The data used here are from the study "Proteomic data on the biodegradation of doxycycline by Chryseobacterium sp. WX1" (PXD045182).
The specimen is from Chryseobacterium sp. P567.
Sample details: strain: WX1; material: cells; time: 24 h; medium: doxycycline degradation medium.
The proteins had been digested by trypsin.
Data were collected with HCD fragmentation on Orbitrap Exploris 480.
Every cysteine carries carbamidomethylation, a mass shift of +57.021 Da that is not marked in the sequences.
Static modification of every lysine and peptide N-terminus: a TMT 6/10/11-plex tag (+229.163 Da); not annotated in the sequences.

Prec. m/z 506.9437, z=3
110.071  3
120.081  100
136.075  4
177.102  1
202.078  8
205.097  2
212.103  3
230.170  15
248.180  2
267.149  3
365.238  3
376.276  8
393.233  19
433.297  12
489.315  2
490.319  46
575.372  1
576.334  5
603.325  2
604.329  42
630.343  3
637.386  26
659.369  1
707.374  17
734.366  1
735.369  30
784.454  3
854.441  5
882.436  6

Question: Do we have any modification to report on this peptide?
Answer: None to report.

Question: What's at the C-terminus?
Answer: Lysine, K.

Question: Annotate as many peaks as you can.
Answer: immonium F 120.081, immonium Y 136.075, internal FG-CO 177.102, internal FG 205.097, internal PN 212.103, tag ion 230.170, a(1)+ 365.238, y(1)+ 376.276, b(1)+ 393.233, y(2)+ 433.297, y(3)+ 490.319, a(3)+ 576.334, b(3)+ 604.329, y(4)+ 637.386, a(4)+ 707.374, b(4)+ 735.369, y(5)+ 784.454, a(5)+ 854.441, b(5)+ 882.436

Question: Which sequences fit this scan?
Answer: YPNMFFGGK
Certainty: 99%

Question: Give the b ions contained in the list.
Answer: b1, b3, b4 and b5.

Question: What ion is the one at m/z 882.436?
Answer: m/z 882.436, ion b(5)+, the first 5 residues (YPNMF), charge 1+.

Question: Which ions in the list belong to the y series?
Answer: y1, y2, y3, y4 and y5.

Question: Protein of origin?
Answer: Cupin-like domain-containing protein (EG352_14750, A0A1Z3W6T4, Chryseobacterium indologenes), residues 128 to 136 (shared; other genes: 3).